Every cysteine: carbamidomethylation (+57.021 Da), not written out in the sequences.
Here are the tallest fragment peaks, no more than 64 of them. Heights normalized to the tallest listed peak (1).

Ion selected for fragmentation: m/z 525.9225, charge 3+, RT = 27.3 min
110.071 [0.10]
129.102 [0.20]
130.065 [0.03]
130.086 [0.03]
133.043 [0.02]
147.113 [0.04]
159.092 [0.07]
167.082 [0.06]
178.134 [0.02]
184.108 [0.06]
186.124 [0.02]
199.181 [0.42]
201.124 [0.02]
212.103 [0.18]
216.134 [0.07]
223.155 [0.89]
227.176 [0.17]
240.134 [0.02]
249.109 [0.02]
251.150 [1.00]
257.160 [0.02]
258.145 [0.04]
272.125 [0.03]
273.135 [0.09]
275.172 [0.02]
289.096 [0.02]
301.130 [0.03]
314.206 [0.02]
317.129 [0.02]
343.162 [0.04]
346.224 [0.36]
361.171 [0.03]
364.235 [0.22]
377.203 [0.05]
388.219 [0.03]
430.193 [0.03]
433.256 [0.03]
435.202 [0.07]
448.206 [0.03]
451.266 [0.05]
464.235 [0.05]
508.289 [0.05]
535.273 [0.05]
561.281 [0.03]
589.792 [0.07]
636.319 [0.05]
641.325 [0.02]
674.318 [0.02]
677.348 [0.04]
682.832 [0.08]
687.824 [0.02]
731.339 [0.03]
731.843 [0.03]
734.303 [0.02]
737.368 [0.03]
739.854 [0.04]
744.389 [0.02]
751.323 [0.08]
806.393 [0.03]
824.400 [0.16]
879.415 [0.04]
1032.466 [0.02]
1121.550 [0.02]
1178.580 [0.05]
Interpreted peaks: 129.102 y1-H2O, 212.103 b2, 751.323 y6, 682.832 y12^2, 589.792 y11^2, 435.202 y3, 159.092 imm(W), 184.108 a2, 1178.580 y11, 739.854 y13^2, 258.145 y2-NH3, 879.415 y7, 147.113 y1, 130.086 y1-NH3, 561.281 y10^2, 731.843 y13-NH3^2 M+1, 731.339 y13-NH3^2, 674.318 y12-NH3^2, 275.172 y2, 257.160 y2-H2O, 734.303 y6-NH3, 1121.550 y10, 133.043 imm(C(cam))
Proposed peptides:
1) PNWGGGKKCGVCQK, almost certain, 99%
Elemental formula: C66H106N22O19S2 | Calculated monoisotopic mass: 1574.7446 Da | Backbone bonds with an ion: 9 of 13 | Protein match: Cysteine and glycine-rich protein 1 (CSRP1, P21291) | Species: Homo sapiens | Neutral mass: 1574.746 Da

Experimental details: The sample comes from Homo sapiens. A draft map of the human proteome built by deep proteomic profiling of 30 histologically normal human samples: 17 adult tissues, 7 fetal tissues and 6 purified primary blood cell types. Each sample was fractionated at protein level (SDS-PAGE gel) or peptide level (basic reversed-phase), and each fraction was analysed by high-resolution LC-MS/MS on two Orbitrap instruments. Sample conditions: clinical group: histologically normal; time: adult; material: gallbladder; extract: basic reversed-phase peptide fractionation; method: basic reversed-phase fractionation, LTQ Orbitrap Elite; fraction: 03. Peptides were generated by digestion with trypsin. Fragmentation used: HCD.